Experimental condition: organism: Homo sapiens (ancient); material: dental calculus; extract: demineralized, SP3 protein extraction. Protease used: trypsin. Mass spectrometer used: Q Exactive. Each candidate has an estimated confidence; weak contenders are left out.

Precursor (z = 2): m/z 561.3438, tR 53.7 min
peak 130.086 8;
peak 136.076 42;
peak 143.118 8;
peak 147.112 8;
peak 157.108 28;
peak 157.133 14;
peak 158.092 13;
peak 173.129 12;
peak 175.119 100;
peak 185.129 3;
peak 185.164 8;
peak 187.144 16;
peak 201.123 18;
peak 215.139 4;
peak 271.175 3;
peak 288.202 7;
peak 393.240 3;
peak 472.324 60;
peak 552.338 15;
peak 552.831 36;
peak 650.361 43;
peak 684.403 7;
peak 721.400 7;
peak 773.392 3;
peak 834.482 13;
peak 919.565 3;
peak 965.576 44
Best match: RPAIPDALLR (0.99)
Modified residues: none
Precursor mass error: +1.2 ppm
Explained intensity: 75%
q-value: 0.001
Precursor neutral mass: 1120.673 Da
Identified fragments:
mz,ion
175.119,y1
288.202,y2
472.324,y4
684.403,y6
965.576,y9
650.361,b6
721.400,b7
834.482,b8
157.108,y1-H2O
158.092,y1-NH3
271.175,y2-NH3
552.338,prec-H2O^2+
552.831,prec-NH3^2+
157.133,int AI-CO
185.129,int AI